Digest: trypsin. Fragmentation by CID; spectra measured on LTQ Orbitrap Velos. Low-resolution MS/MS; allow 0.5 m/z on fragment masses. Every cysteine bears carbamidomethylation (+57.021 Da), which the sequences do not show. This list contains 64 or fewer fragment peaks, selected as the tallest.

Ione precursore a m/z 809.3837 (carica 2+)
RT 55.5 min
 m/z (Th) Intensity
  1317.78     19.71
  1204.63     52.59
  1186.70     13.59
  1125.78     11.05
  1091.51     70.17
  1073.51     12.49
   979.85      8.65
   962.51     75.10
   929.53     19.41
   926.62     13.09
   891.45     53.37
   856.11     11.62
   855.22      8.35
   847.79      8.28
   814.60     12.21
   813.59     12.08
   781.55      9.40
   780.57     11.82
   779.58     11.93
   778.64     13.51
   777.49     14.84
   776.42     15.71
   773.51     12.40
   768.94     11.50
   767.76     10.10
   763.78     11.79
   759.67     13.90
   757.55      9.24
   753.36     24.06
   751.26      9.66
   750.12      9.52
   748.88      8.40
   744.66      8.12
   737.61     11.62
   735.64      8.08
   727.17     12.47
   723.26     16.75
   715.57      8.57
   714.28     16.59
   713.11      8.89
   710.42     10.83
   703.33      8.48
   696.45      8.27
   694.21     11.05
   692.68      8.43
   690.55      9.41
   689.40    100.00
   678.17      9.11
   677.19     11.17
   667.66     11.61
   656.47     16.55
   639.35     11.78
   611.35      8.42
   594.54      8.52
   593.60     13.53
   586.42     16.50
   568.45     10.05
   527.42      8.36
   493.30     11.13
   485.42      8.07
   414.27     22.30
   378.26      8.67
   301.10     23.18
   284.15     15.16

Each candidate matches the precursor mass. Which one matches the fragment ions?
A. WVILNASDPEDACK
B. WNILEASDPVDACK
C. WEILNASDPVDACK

Option B.

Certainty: high
Ions assigned:
y(3) +ACK	378.26
y(4) +D	493.30
y(6) +PV	689.40
y(8) +SD	891.45
y(9) +A	962.51
y(10) +E	1091.51
y(11) +L	1204.63
y(12) +I	1317.78
b(2) +WN	301.10
b(3) +I	414.27
b(4) +L	527.42
b(5) +E	656.47
b(7) +AS	814.60
b(8) +D	929.53
y(10)-H2O	1073.51
b(2)-NH3	284.15
b(5)-NH3	639.35
b(6)-NH3	710.42
y(6) 13C	690.55